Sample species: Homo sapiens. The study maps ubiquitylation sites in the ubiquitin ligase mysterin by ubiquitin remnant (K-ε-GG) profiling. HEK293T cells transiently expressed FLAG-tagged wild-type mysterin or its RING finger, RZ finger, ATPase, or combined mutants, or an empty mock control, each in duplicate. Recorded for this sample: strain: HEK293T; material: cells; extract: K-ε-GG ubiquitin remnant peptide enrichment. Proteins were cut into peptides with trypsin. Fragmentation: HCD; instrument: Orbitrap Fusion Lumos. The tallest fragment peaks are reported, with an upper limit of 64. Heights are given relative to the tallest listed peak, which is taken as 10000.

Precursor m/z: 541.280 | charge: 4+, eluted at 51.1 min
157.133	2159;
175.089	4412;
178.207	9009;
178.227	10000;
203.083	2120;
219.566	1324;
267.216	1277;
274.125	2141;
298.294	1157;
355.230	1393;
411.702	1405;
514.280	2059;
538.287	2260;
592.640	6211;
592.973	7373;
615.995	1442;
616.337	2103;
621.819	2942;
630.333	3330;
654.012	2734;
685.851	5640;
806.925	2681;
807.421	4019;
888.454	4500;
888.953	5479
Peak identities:
y8^2	514.280
y10^2 +SQ	621.819
y11^2 +Q	685.851
y12^2 +K(gg)	806.925
y12^3	538.287
y13^2 +Y	888.454
y13^3	592.640
y14^3 +I	630.333
y15^3 +A	654.012
b2 +AM	203.083
b3 +A	274.125
a2	175.089
y13^3+i	592.973
y12^2+i	807.421
y13^2+i	888.953
Possible identities:
  AMAIYK(gg)QSQHMTEVVRR	90%
Mods: a diglycine remnant of ubiquitin on K6; Formula: C91H152N30O27S2; Monoisotopic mass: 2161.0885 Da; Explained intensity: 65%; Bonds covered: 7 of 16; Species: Homo sapiens; Observed mass: 2161.091 Da; Stretches of unproven order: A1-M2, S8-Q9, H10-R17